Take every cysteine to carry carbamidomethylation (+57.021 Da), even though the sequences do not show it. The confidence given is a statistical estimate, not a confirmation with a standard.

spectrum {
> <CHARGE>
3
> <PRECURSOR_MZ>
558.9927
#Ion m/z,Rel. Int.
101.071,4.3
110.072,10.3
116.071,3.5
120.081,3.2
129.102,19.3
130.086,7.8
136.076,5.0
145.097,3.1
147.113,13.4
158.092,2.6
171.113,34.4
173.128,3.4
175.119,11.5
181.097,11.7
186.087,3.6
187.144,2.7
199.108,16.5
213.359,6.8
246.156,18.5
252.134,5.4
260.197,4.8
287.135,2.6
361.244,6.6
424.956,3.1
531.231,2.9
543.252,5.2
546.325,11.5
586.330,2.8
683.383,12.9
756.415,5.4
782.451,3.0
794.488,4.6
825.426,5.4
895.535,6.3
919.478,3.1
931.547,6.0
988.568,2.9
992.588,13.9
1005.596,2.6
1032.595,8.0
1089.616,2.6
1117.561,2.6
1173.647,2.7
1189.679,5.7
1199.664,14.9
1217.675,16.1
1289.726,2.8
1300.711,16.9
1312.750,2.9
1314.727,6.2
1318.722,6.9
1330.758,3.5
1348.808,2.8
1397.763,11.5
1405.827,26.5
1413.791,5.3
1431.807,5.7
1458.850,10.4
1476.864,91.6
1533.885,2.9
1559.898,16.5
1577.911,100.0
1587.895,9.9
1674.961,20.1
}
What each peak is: {"101.071": "imm(Q)", "110.072": "imm(H)", "129.102": "y1-H2O", "130.086": "y1-NH3", "147.113": "y1", "158.092": "int. GQ-CO", "171.113": "a2", "181.097": "b2-H2O", "186.087": "int. GQ", "199.108": "b2", "252.134": "b3-H2O", "260.197": "y2", "287.135": "int. GQT", "361.244": "y3", "546.325": "y5", "683.383": "b7", "756.415": "b15-NH3^2+", "782.451": "y7", "895.535": "y8", "992.588": "b10", "1314.727": "b13", "1348.808": "y12", "1397.763": "b14-H2O", "1405.827": "y13", "1458.850": "y14-H2O", "1476.864": "y14", "1559.898": "y15-H2O", "1577.911": "y15", "1674.961": "precursor"}
Top candidate: PTAGSLRPIVHGQTLK, fairly confident
Molecular formula: C74H127N23O21 | Theoretical neutral mass: 1673.9577 Da | Precursor mass error: -0.8 ppm | Matched intensity: 70% | Precursor neutral mass: 1673.956 Da

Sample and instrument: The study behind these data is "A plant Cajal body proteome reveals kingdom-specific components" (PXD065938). Taxon: Nicotiana benthamiana. Sample details: material: leaf; extract: streptavidin-enriched biotinylated proteins; treatment: biotin labelling; method: Q Exactive HF, top7; pooled peak list. Peptides were generated by digestion with trypsin. Charge deconvolution was applied to those fragments whose charge was readable.